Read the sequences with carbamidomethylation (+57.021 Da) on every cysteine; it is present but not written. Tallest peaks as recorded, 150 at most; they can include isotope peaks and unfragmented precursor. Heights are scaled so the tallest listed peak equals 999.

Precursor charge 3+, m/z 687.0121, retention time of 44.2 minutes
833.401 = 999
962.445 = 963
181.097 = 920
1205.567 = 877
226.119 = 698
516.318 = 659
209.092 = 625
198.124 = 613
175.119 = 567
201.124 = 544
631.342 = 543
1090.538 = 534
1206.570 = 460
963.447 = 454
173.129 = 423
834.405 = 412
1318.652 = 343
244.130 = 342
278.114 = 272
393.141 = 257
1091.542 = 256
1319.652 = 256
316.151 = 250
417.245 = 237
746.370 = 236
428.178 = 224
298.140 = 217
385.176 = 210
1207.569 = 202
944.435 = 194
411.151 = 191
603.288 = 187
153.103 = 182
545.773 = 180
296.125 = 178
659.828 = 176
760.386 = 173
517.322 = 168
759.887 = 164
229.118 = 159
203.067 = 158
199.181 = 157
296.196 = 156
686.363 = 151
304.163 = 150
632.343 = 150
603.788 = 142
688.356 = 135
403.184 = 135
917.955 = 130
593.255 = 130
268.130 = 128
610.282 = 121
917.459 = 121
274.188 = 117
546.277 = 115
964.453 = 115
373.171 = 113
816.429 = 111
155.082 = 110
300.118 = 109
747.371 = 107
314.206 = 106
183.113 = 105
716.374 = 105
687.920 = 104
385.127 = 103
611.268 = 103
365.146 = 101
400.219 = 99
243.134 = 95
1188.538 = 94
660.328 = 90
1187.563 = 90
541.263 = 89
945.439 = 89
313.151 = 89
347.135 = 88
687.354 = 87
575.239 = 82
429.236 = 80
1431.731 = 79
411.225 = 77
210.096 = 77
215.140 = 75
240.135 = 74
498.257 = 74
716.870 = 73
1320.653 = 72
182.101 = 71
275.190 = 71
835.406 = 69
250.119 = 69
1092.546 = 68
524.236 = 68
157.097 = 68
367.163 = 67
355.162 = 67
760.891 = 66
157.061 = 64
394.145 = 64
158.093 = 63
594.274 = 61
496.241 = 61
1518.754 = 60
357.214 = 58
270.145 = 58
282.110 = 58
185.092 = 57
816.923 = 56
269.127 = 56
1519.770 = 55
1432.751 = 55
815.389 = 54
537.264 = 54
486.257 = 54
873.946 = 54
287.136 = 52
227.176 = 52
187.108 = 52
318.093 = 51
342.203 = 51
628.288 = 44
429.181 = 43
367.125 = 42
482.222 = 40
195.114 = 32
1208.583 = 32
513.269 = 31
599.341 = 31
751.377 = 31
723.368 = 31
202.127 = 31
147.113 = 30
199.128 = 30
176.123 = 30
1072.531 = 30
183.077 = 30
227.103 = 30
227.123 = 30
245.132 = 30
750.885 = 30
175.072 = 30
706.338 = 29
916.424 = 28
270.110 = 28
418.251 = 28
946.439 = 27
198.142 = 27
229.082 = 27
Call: [Delta:H(2)C(2)]-QASDLSLIDKESDDVLER
Confidence in the match: probable
Alternatives: none
Modifications: an acetaldehyde adduct on the N-terminus; Calculated monoisotopic mass: 2058.0117 Da; Intensity explained: 80%; Protein: Transcription initiation factor TFIID subunit 5 (TAF5, Q15542); Position in protein: 509-526; Neutral mass: 2058.014 Da
What each peak is: [(175.12, "y1 +R"), (304.16, "y2 +E"), (417.25, "y3 +L"), (516.32, "y4 +V"), (631.34, "y5 +D"), (746.37, "y6 +D"), (833.40, "y7 +S"), (962.45, "y8 +E"), (1090.54, "y9 +K"), (545.77, "y9^2+"), (1205.57, "y10 +D"), (603.29, "y10^2+"), (1318.65, "y11 +I"), (659.83, "y11^2+"), (1431.73, "y12 +L"), (716.37, "y12^2+"), (1518.75, "y13 +S"), (759.89, "y13^2+"), (816.43, "y14^2+ +L"), (873.95, "y15^2+ +D"), (917.46, "y16^2+ +S"), (155.08, "b1 +[Delta:H(2)C(2)]-Q"), (226.12, "b2 +A"), (313.15, "b3 +S"), (428.18, "b4 +D"), (541.26, "b5 +L"), (158.09, "y1-NH3"), (287.14, "y2-NH3"), (400.22, "y3-NH3"), (815.39, "y7-H2O"), (944.44, "y8-H2O"), (1072.53, "y9-H2O"), (537.26, "y9-NH3^2+"), (1187.56, "y10-H2O"), (1188.54, "y10-NH3"), (750.89, "y13-H2O^2+"), (751.38, "y13-NH3^2+"), (209.09, "b2-NH3"), (296.13, "b3-NH3"), (411.15, "b4-NH3"), (524.24, "b5-NH3"), (610.28, "b6-H2O"), (611.27, "b6-NH3"), (723.37, "b7-H2O"), (706.34, "b13-NH3^2+"), (198.12, "a2"), (513.27, "a5"), (173.13, "int. LS-CO"), (175.07, "int. SD-CO"), (183.11, "int. LS-H2O"), (199.18, "int. LI-CO"), (201.12, "int. LS"), (203.07, "int. SD"), (215.14, "int. LE-CO"), (227.18, "int. LI"), (229.12, "int. DL"), (243.13, "int. LE"), (244.13, "int. DK"), (296.20, "int. LSL-H2O"), (298.14, "int. SDL-H2O"), (314.21, "int. LSL"), (316.15, "int. SDL"), (318.09, "int. SDD"), (342.20, "int. LID"), (355.16, "int. DKE-H2O"), (357.21, "int. IDK"), (373.17, "int. DKE"), (403.18, "int. SDLS"), (429.24, "int. DLSL"), (486.26, "int. IDKE"), (176.12, "y1 13C"), (199.13, "a2 13C"), (202.13, "int. LS 13C"), (210.10, "b2-NH3 13C"), (227.12, "b2 13C"), (245.13, "int. DK 13C"), (418.25, "y3 13C"), (429.18, "b4 13C"), (517.32, "y4 13C"), (546.28, "y9^2+ 13C"), (603.79, "y10^2+ 13C"), (632.34, "y5 13C"), (660.33, "y11^2+ 13C"), (716.87, "y12^2+ 13C"), (747.37, "y6 13C"), (760.39, "y13^2+ 13C"), (760.89, "y13^2+ 13C2"), (816.92, "y14^2+ 13C"), (834.41, "y7 13C"), (835.41, "y7 13C2"), (917.96, "y16^2+ 13C"), (945.44, "y8-H2O 13C"), (946.44, "y8-H2O 13C2"), (963.45, "y8 13C"), (964.45, "y8 13C2"), (1091.54, "y9 13C"), (1092.55, "y9 13C2"), (1206.57, "y10 13C"), (1207.57, "y10 13C2"), (1319.65, "y11 13C"), (1320.65, "y11 13C2"), (1519.77, "y13 13C")]

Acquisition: The sample was sourced from Homo sapiens. Experimental condition: strain: Flp-In T-REx HEK293; material: cell lysate; genotype: stable expression of EGFP-CALCOCO1; treatment: bait: EGFP-CALCOCO1; extract: GFP immunoprecipitate. Digested with trypsin. Mass spectrometer: Q Exactive. Fragmentation method: HCD.